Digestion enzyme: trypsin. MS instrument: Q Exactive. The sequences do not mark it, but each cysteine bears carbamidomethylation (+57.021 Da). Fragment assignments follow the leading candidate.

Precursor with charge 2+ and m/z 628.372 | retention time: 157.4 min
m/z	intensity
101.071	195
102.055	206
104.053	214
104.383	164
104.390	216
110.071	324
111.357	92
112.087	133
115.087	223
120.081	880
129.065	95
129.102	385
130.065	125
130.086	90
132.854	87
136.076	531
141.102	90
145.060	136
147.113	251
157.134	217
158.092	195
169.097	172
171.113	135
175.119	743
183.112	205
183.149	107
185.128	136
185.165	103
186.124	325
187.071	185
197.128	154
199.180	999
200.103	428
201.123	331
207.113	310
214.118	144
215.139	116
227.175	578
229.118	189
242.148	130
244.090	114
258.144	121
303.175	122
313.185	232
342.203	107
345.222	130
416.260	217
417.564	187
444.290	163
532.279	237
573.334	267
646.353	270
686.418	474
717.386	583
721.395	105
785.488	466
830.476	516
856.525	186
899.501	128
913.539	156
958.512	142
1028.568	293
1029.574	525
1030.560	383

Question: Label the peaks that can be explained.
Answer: imm. Q (101.071), imm. E (102.055), imm. R-NH3 (112.087), y1-NH3+ (158.092), y1+ (175.119), a2+ (199.180), b2+ (227.175), internal IGA (242.148), y3+ (303.175), internal IAQ (313.185), y4+ (416.260), y6+ (646.353), y7+ (717.386), y8+ (830.476), y10+ (1029.574)

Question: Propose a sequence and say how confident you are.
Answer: IIAQLATEIGAR
Confidence: 99%